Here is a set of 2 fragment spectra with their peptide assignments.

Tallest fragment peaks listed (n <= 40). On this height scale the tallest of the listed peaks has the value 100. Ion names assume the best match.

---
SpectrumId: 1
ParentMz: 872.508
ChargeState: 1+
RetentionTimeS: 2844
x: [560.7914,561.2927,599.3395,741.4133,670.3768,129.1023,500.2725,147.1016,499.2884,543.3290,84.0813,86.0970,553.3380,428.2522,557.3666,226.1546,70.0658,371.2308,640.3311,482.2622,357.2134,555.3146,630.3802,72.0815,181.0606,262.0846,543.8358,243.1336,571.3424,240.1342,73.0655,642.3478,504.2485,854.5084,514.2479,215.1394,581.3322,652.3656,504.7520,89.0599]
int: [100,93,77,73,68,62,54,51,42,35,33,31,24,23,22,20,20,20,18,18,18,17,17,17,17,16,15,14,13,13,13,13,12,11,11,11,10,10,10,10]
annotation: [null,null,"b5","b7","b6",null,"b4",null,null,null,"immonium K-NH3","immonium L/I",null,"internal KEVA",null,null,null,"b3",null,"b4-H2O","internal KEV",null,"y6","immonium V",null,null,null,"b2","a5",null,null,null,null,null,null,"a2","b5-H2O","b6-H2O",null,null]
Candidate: LEKEVAAL
Reliability: 99%
Close rivals: none
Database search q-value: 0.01

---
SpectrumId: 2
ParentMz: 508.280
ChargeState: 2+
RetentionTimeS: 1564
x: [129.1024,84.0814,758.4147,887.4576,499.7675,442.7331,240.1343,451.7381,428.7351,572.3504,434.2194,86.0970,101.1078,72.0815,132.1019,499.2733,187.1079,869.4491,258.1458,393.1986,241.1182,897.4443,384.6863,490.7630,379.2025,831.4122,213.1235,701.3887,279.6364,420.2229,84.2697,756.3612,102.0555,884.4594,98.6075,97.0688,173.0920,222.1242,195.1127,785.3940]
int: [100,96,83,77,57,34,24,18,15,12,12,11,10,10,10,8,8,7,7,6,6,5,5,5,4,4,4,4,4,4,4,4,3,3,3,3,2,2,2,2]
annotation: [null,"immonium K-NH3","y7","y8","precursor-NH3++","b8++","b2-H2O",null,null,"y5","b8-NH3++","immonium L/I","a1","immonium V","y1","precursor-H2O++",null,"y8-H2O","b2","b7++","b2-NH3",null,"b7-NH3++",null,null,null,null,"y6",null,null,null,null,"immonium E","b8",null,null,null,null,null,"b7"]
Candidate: KEGENRAVI
Reliability: 99%
Close rivals: none
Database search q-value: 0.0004

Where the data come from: The sample originates from Homo sapiens. No protease digestion was performed before the peptides were measured. Fragmentation: HCD; instrument: Q Exactive.